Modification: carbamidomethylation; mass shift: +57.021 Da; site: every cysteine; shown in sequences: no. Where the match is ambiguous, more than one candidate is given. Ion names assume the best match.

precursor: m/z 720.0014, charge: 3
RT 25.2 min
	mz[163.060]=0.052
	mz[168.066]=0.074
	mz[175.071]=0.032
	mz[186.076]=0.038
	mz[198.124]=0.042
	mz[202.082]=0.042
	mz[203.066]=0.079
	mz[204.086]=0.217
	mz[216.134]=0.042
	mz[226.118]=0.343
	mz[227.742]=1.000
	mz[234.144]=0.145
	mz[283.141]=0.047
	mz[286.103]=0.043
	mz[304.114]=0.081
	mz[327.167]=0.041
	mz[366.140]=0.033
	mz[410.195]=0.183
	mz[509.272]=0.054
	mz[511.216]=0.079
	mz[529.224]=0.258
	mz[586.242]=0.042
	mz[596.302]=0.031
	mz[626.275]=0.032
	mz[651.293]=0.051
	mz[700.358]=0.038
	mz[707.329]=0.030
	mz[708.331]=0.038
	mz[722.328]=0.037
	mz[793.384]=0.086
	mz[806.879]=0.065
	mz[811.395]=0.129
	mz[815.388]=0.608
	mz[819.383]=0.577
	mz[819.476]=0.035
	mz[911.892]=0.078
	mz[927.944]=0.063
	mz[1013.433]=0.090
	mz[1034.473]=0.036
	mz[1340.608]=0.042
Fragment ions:
234.144  y2
651.293  y6
722.328  y7
819.383  y8
410.195  y8^2+
1034.473  y10
815.388  y16^2+
927.944  y18^2+
203.066  b2
304.114  b3
529.224  b5
626.275  b6
216.134  y2-H2O
806.879  y16-NH3^2+
286.103  b3-H2O
511.216  b5-H2O
175.071  a2
198.124  PQ-CO internal
202.082  NS internal
226.118  PQ internal
283.141  PAN internal
327.167  TPQ internal
509.272  PPSLN internal
586.242  PANSTD internal
596.302  PPSLNS internal
Match: SDTPQPPSLNSSQPANSTDSK
Probability correct: 0.90
Alternative assignments: n/a
Molecular formula: C87H140N26O38
Precursor error: +0.1 ppm
Share of listed intensity explained: 61%
Order taken from the database: S1-D2, P4-Q5, P7-S11, S12-Q13, N16-D19, S20-K21

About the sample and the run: The sample was digested using trypsin. These are HCD spectra.